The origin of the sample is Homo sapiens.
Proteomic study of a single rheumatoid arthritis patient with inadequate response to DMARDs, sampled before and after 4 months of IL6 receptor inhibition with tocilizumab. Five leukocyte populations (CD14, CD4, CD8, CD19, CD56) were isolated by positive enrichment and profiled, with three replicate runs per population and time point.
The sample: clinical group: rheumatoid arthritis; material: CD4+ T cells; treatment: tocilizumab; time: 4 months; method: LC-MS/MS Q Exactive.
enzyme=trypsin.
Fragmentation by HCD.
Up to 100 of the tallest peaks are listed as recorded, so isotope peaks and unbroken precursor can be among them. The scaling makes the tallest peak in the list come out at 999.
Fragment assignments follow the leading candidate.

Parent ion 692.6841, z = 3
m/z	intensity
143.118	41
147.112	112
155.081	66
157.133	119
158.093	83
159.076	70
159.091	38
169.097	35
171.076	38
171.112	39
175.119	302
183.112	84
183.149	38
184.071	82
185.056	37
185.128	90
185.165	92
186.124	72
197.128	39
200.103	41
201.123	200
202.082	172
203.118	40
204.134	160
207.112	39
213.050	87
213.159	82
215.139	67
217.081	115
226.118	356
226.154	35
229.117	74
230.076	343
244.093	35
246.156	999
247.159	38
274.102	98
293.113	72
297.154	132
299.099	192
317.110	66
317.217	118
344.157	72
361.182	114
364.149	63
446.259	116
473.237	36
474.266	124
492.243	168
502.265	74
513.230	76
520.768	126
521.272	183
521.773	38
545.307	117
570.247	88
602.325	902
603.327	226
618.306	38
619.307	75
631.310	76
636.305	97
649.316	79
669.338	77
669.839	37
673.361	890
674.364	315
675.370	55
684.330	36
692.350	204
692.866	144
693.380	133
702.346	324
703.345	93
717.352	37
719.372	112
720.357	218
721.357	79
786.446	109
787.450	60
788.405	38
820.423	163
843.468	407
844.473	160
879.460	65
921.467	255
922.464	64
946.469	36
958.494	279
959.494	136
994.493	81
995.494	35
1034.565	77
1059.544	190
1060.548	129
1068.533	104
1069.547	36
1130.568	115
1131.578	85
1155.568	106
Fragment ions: y2 = 246.156 | y6 = 602.325 | y7 = 673.361 | y9 = 843.468 | internal-PQ = 226.118 | b6-H2O = 702.346 | y7 isotope = 674.364 | y1 = 175.119 | y10 = 958.494 | y6 isotope = 603.327 | b6 = 720.357 | precursor+++ = 692.350 | a2 = 201.123 | y11 = 1059.544 | y11-H2O++ = 521.272 | internal-KYEA = 492.243 | y9 isotope = 844.473 | y10 isotope = 959.494 | internal-APQ = 297.154 | y11 isotope = 1060.548 | y4 = 474.266 | internal-LA-CO = 157.133 | y5 = 545.307 | y12 = 1130.568 | internal-TD = 217.081 | y3 = 361.182 | y8 = 786.446 | internal-TDG = 274.102 | b6-H2O isotope = 703.345 | internal-LA = 185.128 | internal-PQATDG = 570.247 | y12 isotope = 1131.578 | y1-NH3 = 158.093 | b6 isotope = 721.357 | b5 = 649.316 | y14-H2O++ = 669.338 | internal-PQATD = 513.230 | b5-H2O = 631.310 | b4-H2O = 502.265 | b2 = 229.117 | internal-YE = 293.113 | y3-NH3 = 344.157 | internal-YEA = 364.149 | y8 isotope = 787.450 | y7 2nd isotope = 675.370 | internal-GL-CO = 143.118 | internal-QA = 200.103 | internal-GL = 171.112 | y2 isotope = 247.159 | y11-H2O++ isotope = 521.773 | y14-H2O++ isotope = 669.839 | b8++ = 473.237 | internal-AP = 169.097
First choice: EVKYEAPQATDGLAGALDAR isolated at M+1
Certainty: 0.90
Calculated monoisotopic mass: 2074.0331 Da; Bond coverage: 15 of 19